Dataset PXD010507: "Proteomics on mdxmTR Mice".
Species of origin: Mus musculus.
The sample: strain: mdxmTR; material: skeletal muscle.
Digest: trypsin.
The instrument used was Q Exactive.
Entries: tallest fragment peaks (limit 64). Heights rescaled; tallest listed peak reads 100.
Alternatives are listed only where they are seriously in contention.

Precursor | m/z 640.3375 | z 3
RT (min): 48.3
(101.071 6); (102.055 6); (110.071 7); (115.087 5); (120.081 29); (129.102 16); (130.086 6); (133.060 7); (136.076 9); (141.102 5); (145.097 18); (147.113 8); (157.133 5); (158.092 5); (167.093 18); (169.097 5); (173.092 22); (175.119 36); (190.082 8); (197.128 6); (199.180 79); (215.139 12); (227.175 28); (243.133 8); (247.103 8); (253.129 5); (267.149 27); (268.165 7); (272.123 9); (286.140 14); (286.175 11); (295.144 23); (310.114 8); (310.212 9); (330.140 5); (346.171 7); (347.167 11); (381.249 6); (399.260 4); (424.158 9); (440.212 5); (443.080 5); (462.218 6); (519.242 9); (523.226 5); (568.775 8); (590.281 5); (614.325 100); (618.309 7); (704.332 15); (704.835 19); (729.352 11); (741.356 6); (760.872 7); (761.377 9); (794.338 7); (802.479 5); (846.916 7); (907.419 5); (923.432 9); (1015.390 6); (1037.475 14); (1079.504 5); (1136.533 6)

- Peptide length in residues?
  It has 18 residues.

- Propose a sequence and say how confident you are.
  LITAIGDVVNH(+57.02)DPAVGDR
How sure: fairly high, 90%

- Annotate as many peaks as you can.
  614.33 = y(6) | 199.18 = a(2) | 175.12 = y(1) | 227.18 = b(2) | 173.09 = int(TA) | 704.84 = y(13) 2+ iso1 | 145.10 = int(TA-CO) | 704.33 = y(13) 2+ | 1037.48 = y(9) | 286.14 = int(IGD) | 215.14 = int(IT) | 729.35 = y(7) | 286.18 = int(ITA) | 347.17 = y(3) | 923.43 = y(8) | 272.12 = int(GDV) | 310.21 = b(3)-H2O | 761.38 = y(14) 2+ iso1 | 424.16 = int(NH(+57.02)D) | 519.24 = y(9) 2+ | 568.78 = y(10) 2+ | 310.11 = int(H(+57.02)D) | 846.92 = y(16) 2+ | 760.87 = y(14) 2+ | 618.31 = y(11) 2+ | 268.17 = int(PAV) | 110.07 = Imm-H | 381.25 = b(4)-H2O | 1136.53 = y(10) | 462.22 = y(8) 2+ | 197.13 = int(IT-H2O) | 330.14 = y(3)-NH3 | 169.10 = int(PA) | 440.21 = int(PAVGD) | 141.10 = int(PA-CO) | 158.09 = y(1)-NH3 | 523.23 = int(VNH(+57.02)D) | 399.26 = b(4)

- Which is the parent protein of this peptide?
  Glycogen phosphorylase, muscle form (Pygm, Q9WUB3), residues 623 to 640.

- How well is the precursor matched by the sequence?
  Compared with the calculated m/z (640.3376), the error amounts to -0.1 ppm.

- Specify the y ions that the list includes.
  y1, y3, y6, y7, y8, y9, y10, y11, y13, y14 and y16.